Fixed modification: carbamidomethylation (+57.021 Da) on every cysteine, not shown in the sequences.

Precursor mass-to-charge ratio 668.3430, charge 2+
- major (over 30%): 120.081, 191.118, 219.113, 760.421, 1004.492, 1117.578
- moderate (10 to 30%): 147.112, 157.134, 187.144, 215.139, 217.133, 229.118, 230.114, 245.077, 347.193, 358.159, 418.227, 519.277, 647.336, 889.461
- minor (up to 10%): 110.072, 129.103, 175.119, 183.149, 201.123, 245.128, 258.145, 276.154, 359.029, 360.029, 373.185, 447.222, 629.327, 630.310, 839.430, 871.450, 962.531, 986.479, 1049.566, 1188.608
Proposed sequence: FAIDELQTAAEK
Reliability: 99%
Other candidates: none found
Error: -0.3 ppm; Intensity explained: 83%; Backbone bonds with an ion: 11 of 11; Residues whose order the peaks leave open: none
Labelled peaks: 120.08 (F immonium); 191.12 (a2); 219.11 (b2); 1004.49 (y9); 1117.58 (y10); 760.42 (y7); 889.46 (y8); 519.28 (y5); 647.34 (y6); 347.19 (y3); 229.12 (ID internal); 418.23 (y4); 147.11 (y1); 358.16 (IDE internal); 230.11 (QT internal); 245.08 (DE internal); 129.10 (y1-H2O); 1188.61 (y11); 258.15 (y2-H2O); 630.31 (y6-NH3); 201.12 (ID-CO internal); 276.15 (y2); 871.45 (y8-H2O); 986.48 (y9-H2O); 629.33 (y6-H2O); 447.22 (b4)

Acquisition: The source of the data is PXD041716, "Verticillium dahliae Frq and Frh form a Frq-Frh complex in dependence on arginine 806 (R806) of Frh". The material is from Verticillium dahliae JR2. Experimental condition: strain: JR2; material: mycelium; medium: simulated xylem medium; time: 2 days; extract: GFP pull-down eluate. enzyme=trypsin. Instrument = Q Exactive HF. Fragment m/z values are singly charged equivalents where a charge could be assigned, and as recorded otherwise.